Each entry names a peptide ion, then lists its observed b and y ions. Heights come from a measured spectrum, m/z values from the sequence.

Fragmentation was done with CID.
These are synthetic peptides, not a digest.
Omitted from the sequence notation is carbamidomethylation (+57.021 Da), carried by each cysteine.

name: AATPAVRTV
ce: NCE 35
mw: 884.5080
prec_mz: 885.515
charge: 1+
MZ: [341.182, 375.235, 412.219, 474.303, 511.287, 545.341, 642.393, 667.389, 743.441, 768.436, 814.478]
h: [467, 1067, 617, 553, 1276, 206, 5414, 9999, 1542, 3877, 369]
ion: ["b4", "y3", "b5", "y4", "b6", "y5", "y6", "b7", "y7", "b8", "y8"]

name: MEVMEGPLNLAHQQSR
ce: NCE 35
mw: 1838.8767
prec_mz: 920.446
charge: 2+
MZ: [261.090, 262.151, 360.159, 390.210, 477.249, 491.199, 518.268, 582.318, 610.828, 620.242, 655.327, 661.815, 675.350, 677.263, 725.844, 726.364, 740.870, 774.316, 790.404, 833.390, 839.448, 854.925, 887.400, 953.491, 1001.443, 1066.575, 1114.527, 1163.628, 1185.564, 1220.649, 1322.623, 1349.692, 1450.682, 1480.733, 1578.740, 1579.801, 1665.772]
h: [315, 213, 1154, 1058, 578, 341, 2398, 645, 3984, 730, 5683, 161, 1717, 1339, 330, 4170, 3154, 1521, 4782, 782, 3293, 2178, 1260, 3603, 736, 829, 1571, 4470, 1323, 9999, 1931, 2218, 1662, 931, 945, 649, 1175]
ion: ["b2", "y2", "b3", "y3", "y8^2+", "b4", "y4", "y10^2+", "y11^2+", "b5", "y5", "b12^2+", "y12^2+", "b6", "b13^2+", "y6", "y13^2+", "b7", "y14^2+", "b15^2+", "y7", "y15^2+", "b8", "y8", "b9", "y9", "b10", "y10", "b11", "y11", "b12", "y12", "b13", "y13", "b14", "y14", "b15"]

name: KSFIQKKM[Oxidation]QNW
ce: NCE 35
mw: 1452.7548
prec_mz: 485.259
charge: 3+
MZ: [182.105, 205.097, 216.134, 319.140, 363.203, 366.724, 425.716, 447.199, 476.287, 489.745, 546.287, 568.318, 594.234, 604.345, 619.821, 625.340, 663.337, 722.329, 732.440, 850.424, 860.535, 978.483, 1007.571, 1091.567]
h: [5, 932, 141, 169, 101, 30, 199, 384, 756, 59, 642, 440, 346, 173, 1837, 4250, 9999, 313, 130, 165, 22, 31, 28, 19]
ion: ["b3^2+", "y1", "b2", "y2", "b3", "b6^2+", "y6^2+", "y3", "b4", "y7^2+", "y8^2+", "b9^2+", "y4", "b5", "y9^2+", "b10^2+", "y10^2+", "y5", "b6", "y6", "b7", "y7", "b8", "y8"]

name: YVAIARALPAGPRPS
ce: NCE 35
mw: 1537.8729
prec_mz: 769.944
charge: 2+
MZ: [263.139, 334.176, 341.188, 359.204, 373.221, 433.248, 447.260, 456.257, 478.290, 511.299, 513.278, 518.297, 542.319, 546.817, 584.315, 603.359, 668.896, 674.398, 681.368, 688.412, 717.422, 745.436, 794.452, 858.520, 865.489, 955.572, 1021.590, 1026.609, 1083.631, 1092.627, 1180.684, 1205.711, 1276.748, 1336.785]
h: [1017, 1221, 92, 49, 56, 40, 224, 330, 99, 254, 710, 308, 81, 356, 373, 746, 9999, 1589, 5590, 325, 2458, 867, 1771, 4397, 3532, 163, 137, 1557, 1819, 189, 149, 32, 86, 23]
ion: ["b2", "b3", "y7^2+", "y3", "b7^2+", "y9^2+", "b4", "y4", "b9^2+", "y10^2+", "y5", "b5", "b11^2+", "y11^2+", "y6", "y12^2+", "b13^2+", "b6", "y7", "y14^2+", "b14^2+", "b7", "y8", "b8", "y9", "b9", "y10", "b10", "b11", "y11", "b12", "y12", "y13", "b13"]

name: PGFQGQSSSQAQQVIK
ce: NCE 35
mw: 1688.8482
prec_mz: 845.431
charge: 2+
MZ: [260.197, 302.150, 359.265, 430.208, 451.259, 487.230, 487.324, 494.775, 538.291, 602.320, 615.289, 615.382, 686.420, 694.860, 702.321, 768.394, 789.353, 796.905, 814.478, 876.385, 901.510, 988.542, 1004.443, 1075.480, 1075.574, 1203.539, 1203.633, 1260.654, 1331.597, 1388.713, 1430.666, 1535.781, 1543.750, 1592.803]
h: [622, 554, 1009, 2788, 301, 1595, 1595, 80, 914, 594, 4597, 4597, 3235, 538, 1473, 1092, 998, 645, 1846, 451, 3650, 4834, 1726, 9999, 9999, 3415, 3415, 7045, 1578, 969, 2401, 94, 1721, 155]
ion: ["y2", "b3", "y3", "b4", "y8^2+", "b5", "y4", "y9^2+", "y10^2+", "y11^2+", "b6", "y5", "y6", "y13^2+", "b7", "y14^2+", "b8", "y15^2+", "y7", "b9", "y8", "y9", "b10", "b11", "y10", "b12", "y11", "y12", "b13", "y13", "b14", "y14", "b15", "y15"]

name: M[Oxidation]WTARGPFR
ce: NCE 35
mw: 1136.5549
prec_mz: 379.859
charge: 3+
MZ: [175.119, 210.124, 322.187, 334.122, 352.204, 360.168, 402.727, 408.695, 419.240, 435.170, 476.262, 482.229, 495.767, 506.207, 632.363, 662.308, 703.400, 719.329, 804.448, 816.382]
h: [1093, 153, 473, 1537, 5224, 1411, 9999, 138, 801, 396, 727, 428, 7538, 137, 10, 168, 33, 14, 18, 15]
ion: ["y1", "y3^2+", "y2", "b2", "y6^2+", "b6^2+", "y7^2+", "b7^2+", "y3", "b3", "y4", "b8^2+", "y8^2+", "b4", "y5", "b5", "y6", "b6", "y7", "b7"]

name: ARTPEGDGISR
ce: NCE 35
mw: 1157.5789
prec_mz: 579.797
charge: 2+
MZ: [175.119, 228.146, 262.151, 274.145, 329.193, 364.172, 375.235, 415.704, 426.246, 432.257, 449.225, 466.228, 492.741, 544.278, 547.283, 555.289, 604.305, 612.310, 727.337, 733.348, 784.358, 830.400, 897.442, 931.448, 984.474]
h: [340, 561, 116, 49, 390, 49, 57, 846, 128, 9955, 9, 409, 78, 128, 497, 1698, 1764, 226, 9999, 171, 350, 2517, 951, 2065, 639]
ion: ["y1", "b2", "y2", "y5^2+", "b3", "b7^2+", "y3", "y8^2+", "b4", "y4", "b9^2+", "y9^2+", "b10^2+", "y10^2+", "y5", "b5", "y6", "b6", "b7", "y7", "b8", "y8", "b9", "y9", "b10"]

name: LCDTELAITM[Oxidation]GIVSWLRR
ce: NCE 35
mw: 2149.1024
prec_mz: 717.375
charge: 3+
MZ: [274.122, 331.220, 359.211, 389.149, 408.746, 444.304, 465.288, 490.197, 493.798, 567.316, 617.840, 619.239, 630.383, 674.382, 709.900, 717.415, 732.323, 766.443, 803.360, 816.484, 830.964, 881.488, 916.444, 939.001, 986.589, 988.503, 1017.492, 1019.016, 1133.625, 1164.527, 1234.672, 1334.633, 1347.757, 1433.701, 1706.813, 1819.897]
h: [459, 18, 94, 252, 53, 35, 37, 168, 130, 167, 804, 408, 142, 776, 1433, 4, 146, 1822, 152, 46, 1216, 2040, 91, 9999, 46, 63, 63, 1942, 29, 28, 8, 7, 4, 2, 2, 3]
ion: ["b2", "y2", "y5^2+", "b3", "y6^2+", "y3", "y7^2+", "b4", "y8^2+", "y9^2+", "y10^2+", "b5", "y4", "y11^2+", "y12^2+", "y5", "b6", "y13^2+", "b7", "y6", "y14^2+", "y15^2+", "b8", "y16^2+", "y8", "b17^2+", "b9", "y17^2+", "y9", "b10", "y10", "b12", "y11", "b13", "b15", "b16"]

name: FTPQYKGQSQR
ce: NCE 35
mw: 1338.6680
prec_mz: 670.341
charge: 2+
MZ: [249.123, 303.178, 346.176, 352.196, 383.200, 390.210, 411.711, 433.728, 474.235, 497.757, 518.268, 519.256, 546.283, 575.290, 583.285, 596.807, 637.298, 703.385, 765.393, 822.414, 866.448, 950.473, 994.506, 1037.505, 1091.559, 1165.564, 1192.607]
h: [81, 17, 4, 4, 5, 167, 8, 41, 49, 65, 143, 18, 9999, 912, 5, 395, 206, 442, 63, 33, 589, 76, 152, 20, 641, 38, 3]
ion: ["b2", "y2", "b3", "y6^2+", "b6^2+", "y3", "b7^2+", "y7^2+", "b4", "y8^2+", "y4", "b9^2+", "y9^2+", "y5", "b10^2+", "y10^2+", "b5", "y6", "b6", "b7", "y7", "b8", "y8", "b9", "y9", "b10", "y10"]

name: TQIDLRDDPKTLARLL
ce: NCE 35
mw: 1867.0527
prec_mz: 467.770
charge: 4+
MZ: [201.147, 230.114, 245.186, 293.208, 343.198, 364.208, 381.224, 394.875, 401.287, 421.722, 428.558, 433.258, 456.305, 458.225, 470.952, 472.324, 479.235, 509.295, 513.819, 527.762, 541.965, 546.989, 571.309, 571.332, 579.660, 585.408, 589.676, 591.809, 642.333, 649.383, 686.456, 814.551, 842.437, 957.464, 1054.516]
h: [6, 1429, 13, 20, 303, 138, 10, 68, 61, 75, 85, 5, 9999, 1356, 84, 177, 3274, 83, 43, 7, 17, 2593, 65, 65, 142, 281, 289, 266, 4, 8, 614, 12, 8, 11, 3]
ion: ["y3^2+", "b2", "y2", "y5^2+", "b3", "b6^2+", "y10^3+", "b10^3+", "y3", "b7^2+", "b11^3+", "y11^3+", "y8^2+", "b4", "y12^3+", "y4", "b8^2+", "y13^3+", "y9^2+", "b9^2+", "b14^3+", "y14^3+", "b5", "y10^2+", "b15^3+", "y5", "y15^3+", "b10^2+", "b11^2+", "y11^2+", "y6", "y7", "b7", "b8", "b9"]

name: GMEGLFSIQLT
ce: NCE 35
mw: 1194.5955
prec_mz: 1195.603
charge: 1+
MZ: [361.208, 488.217, 561.324, 635.286, 708.393, 722.318, 821.477, 835.402, 878.498, 963.460, 1007.541, 1076.544, 1138.581]
h: [9, 237, 253, 879, 433, 613, 64, 1857, 260, 2191, 210, 9999, 104]
ion: ["y3", "b5", "y5", "b6", "y6", "b7", "y7", "b8", "y8", "b9", "y9", "b10", "y10"]